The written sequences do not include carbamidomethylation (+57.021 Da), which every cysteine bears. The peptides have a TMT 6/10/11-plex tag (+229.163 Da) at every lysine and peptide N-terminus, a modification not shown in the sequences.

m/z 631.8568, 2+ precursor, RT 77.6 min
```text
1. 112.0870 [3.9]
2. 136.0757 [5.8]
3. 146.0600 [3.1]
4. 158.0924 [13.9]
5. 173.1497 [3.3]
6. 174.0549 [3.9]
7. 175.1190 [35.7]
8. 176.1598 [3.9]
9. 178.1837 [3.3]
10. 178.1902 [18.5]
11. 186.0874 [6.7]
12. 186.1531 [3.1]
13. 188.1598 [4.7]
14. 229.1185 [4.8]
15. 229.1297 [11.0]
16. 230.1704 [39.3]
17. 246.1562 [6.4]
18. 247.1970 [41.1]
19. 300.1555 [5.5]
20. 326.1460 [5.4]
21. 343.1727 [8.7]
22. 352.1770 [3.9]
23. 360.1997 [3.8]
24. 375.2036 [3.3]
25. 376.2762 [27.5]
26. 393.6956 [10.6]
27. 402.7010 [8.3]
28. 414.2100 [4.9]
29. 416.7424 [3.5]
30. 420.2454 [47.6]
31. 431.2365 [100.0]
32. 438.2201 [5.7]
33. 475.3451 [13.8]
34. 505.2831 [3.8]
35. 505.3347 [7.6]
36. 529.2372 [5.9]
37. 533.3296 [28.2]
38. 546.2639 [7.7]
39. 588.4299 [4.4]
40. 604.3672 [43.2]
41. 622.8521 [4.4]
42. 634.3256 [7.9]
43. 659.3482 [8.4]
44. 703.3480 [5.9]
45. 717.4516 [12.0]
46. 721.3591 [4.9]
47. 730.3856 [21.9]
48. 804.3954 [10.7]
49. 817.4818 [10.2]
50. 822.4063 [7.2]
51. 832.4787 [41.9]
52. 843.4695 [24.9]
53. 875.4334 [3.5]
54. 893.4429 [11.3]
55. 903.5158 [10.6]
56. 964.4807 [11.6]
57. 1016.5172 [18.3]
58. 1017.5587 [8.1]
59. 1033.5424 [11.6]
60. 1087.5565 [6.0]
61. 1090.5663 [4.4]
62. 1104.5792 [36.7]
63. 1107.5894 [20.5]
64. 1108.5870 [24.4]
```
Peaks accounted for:
175.1190 → y1 +R
246.1562 → y2 +A
360.1997 → y3 +N
431.2365 → y4 +A
546.2639 → y5 +D
659.3482 → y6 +I
730.3856 → y7 +A
843.4695 → y8 +L
420.2454 → b1 +W(kyn)
533.3296 → b2 +L
604.3672 → b3 +A
717.4516 → b4 +I
832.4787 → b5 +D
903.5158 → b6 +A
1017.5587 → b7 +N
158.0924 → y1-NH3
229.1297 → y2-NH3
343.1727 → y3-NH3
414.2100 → y4-NH3
529.2372 → y5-NH3
505.3347 → a2
622.8521 → precursor-H2O²⁺
186.0874 → internal AN
229.1185 → internal ID
300.1555 → internal AID
112.0870 → Imm-R-NH3
230.1704 → tag ion
Peptide call: W(kyn)LAIDANAR (prob. 90%)
Formula: C53[13C]4H92N15[15N]O16 | Precursor mass error: +0.7 ppm | Intensity explained: 58% | Bond coverage: 8 of 8 | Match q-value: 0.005 | Protein: Importin subunit beta-1 (KPNB1, Q14974) | Organism: Homo sapiens

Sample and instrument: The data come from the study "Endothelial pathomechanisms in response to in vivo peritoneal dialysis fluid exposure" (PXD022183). The sample was sourced from Homo sapiens. The study examines how exposure to conventional glucose-based peritoneal dialysis fluid changes the proteome of peritoneal vascular endothelium. Omental arterioles were micro-dissected from biopsies of children on peritoneal dialysis and of age-matched controls with normal renal function, then compared by TMT multiplexed proteomics; a parallel in vitro endothelial cell model tested dialysis fluid with and without alanyl-glutamine. Protease: trypsin. Note that the data were acquired on Q Exactive with HCD fragmentation.